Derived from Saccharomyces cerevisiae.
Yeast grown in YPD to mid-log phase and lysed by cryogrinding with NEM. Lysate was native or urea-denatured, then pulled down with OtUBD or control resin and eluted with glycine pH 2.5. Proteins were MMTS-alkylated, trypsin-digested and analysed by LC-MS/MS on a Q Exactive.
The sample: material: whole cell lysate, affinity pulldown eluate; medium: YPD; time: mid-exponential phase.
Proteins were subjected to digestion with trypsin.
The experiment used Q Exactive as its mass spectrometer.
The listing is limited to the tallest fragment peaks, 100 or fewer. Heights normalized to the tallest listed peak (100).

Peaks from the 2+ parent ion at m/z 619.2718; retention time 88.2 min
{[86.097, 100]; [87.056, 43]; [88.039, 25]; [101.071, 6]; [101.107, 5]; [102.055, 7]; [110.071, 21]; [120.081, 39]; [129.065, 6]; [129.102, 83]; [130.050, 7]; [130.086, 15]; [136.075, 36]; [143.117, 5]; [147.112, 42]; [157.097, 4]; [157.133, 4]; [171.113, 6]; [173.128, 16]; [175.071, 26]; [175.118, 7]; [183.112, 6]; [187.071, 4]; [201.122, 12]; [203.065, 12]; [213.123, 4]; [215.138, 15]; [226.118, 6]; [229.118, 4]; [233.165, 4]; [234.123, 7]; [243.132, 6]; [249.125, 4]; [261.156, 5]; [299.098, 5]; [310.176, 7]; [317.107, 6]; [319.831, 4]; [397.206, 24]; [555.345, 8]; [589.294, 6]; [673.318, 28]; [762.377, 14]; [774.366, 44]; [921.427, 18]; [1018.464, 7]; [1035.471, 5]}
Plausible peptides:
#1 DSNFTFESYK [99%]
Chemical formula: C56H76N12O20
Monoisotopic mass: 1236.5299 Da
Mass error: -0.7 ppm
Source protein: Golgi apparatus membrane protein TVP23 (TVP23, P38962)
Species: Saccharomyces cerevisiae
Residues the ladder does not order: D1-S2, F6-E7
Explained peaks: y1 147.112, y2 310.176, y3 397.206, y5 673.318, y6 774.366, y7 921.427, y8 1035.471, b2 203.065, b3 317.107, y1-H2O 129.102, y1-NH3 130.086, y8-NH3 1018.464, b3-H2O 299.098, a1 88.039, a2 175.071, int FT 249.125, immonium N 87.056, immonium K 101.107, immonium E 102.055, immonium F 120.081, immonium Y 136.075